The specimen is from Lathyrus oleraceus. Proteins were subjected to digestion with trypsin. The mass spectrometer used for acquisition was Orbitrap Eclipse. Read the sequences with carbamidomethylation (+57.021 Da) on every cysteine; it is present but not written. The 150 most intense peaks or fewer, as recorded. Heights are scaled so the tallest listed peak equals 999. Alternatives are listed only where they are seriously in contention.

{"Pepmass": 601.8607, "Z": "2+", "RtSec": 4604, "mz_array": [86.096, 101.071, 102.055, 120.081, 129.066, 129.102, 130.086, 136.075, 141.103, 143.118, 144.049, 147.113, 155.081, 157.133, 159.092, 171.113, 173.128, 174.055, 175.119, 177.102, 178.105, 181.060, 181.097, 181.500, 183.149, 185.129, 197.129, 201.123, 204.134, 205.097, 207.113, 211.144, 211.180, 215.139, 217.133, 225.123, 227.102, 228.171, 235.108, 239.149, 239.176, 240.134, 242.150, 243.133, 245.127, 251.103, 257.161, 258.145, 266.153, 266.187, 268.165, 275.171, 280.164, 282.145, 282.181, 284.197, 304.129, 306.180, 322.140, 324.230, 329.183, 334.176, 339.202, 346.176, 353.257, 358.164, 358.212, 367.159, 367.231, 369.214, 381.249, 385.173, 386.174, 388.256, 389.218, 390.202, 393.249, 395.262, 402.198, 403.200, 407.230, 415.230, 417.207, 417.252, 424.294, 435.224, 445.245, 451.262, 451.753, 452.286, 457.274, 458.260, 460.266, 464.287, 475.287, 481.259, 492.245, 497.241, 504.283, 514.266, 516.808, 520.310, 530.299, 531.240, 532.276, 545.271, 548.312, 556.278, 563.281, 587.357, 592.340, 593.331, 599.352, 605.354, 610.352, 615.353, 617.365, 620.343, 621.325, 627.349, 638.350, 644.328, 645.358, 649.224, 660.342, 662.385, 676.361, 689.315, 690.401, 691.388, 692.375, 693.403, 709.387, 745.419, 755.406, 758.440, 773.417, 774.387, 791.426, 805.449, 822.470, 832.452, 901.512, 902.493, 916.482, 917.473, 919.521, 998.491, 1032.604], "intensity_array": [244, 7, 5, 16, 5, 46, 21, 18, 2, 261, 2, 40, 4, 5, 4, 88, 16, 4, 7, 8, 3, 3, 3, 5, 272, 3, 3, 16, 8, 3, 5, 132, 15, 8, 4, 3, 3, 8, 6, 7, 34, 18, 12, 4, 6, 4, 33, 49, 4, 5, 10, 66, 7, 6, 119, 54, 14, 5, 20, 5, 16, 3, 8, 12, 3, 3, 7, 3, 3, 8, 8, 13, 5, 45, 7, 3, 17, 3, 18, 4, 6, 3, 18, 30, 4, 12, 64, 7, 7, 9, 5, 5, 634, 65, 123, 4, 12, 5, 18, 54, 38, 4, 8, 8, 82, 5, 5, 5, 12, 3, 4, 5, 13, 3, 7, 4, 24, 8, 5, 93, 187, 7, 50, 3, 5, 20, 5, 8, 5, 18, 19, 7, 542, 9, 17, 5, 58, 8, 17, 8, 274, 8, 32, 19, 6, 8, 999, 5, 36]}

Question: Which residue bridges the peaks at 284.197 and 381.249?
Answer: Gap 97.052: proline (P), residue mass 97.053.

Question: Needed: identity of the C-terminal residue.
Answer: Lysine (K).

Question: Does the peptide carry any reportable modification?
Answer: Modifications to report: none.

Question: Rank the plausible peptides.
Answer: {"GIIPLAYSIQK": "secure"}

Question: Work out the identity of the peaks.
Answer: 86.096 is imm. L/I | 101.071 is imm. Q | 129.102 is y1-H2O+ | 130.086 is y1-NH3+ | 136.075 is imm. Y | 143.118 is a2+ | 147.113 is y1+ | 157.133 is int(LA-CO) | 171.113 is b2+ | 173.128 is int(SI-CO) | 183.149 is int(IP-CO) | 185.129 is int(LA) | 201.123 is int(SI) | 207.113 is int(AY-CO) | 211.144 is int(IP) | 235.108 is int(AY) | 242.150 is int(IQ) | 251.103 is int(YS) | 257.161 is y2-H2O+ | 258.145 is y2-NH3+ | 266.187 is b3-H2O+ | 275.171 is y2+ | 282.181 is int(PLA) | 284.197 is b3+ | 304.129 is int(AYS-H2O) | 322.140 is int(AYS) | 324.230 is int(IIP) | 329.183 is int(SIQ) | 353.257 is a4+ | 381.249 is b4+ | 388.256 is y3+ | 395.262 is int(IPLA) | 435.224 is int(LAYS) | 445.245 is int(PLAY) | 451.262 is y8-H2O++ | 451.753 is y8-NH3++ | 457.274 is y4-H2O+ | 458.260 is y4-NH3+ | 460.266 is y8++ | 475.287 is y4+ | 492.245 is int(YSIQ) | 516.808 is y9++ | 532.276 is int(PLAYS) | 620.343 is y5-H2O+ | 621.325 is y5-NH3+ | 638.350 is y5+ | 645.358 is int(PLAYSI) | 709.387 is y6+ | 805.449 is y7-NH3+ | 822.470 is y7+ | 901.512 is y8-H2O+ | 902.493 is y8-NH3+ | 919.521 is y8+ | 1032.604 is y9+

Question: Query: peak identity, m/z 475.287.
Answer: m/z: 475.287 | Ion: y4+ | Description: the last 4 residues (SIQK), charge 1+